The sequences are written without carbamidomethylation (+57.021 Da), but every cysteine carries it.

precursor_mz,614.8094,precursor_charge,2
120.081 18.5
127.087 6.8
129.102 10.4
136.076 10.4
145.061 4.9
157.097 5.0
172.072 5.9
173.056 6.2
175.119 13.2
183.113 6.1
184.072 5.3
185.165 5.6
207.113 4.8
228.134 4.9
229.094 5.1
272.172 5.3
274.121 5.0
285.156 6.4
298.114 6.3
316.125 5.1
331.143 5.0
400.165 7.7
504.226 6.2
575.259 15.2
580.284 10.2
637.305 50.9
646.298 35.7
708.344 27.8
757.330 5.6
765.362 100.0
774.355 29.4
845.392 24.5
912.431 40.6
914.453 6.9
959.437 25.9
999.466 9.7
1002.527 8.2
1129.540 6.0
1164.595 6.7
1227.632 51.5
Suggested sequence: no confident match
Precursor neutral mass: 1227.604 Da

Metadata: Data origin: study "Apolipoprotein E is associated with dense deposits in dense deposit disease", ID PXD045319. Source species: Homo sapiens. The protein sample was treated with trypsin for digestion.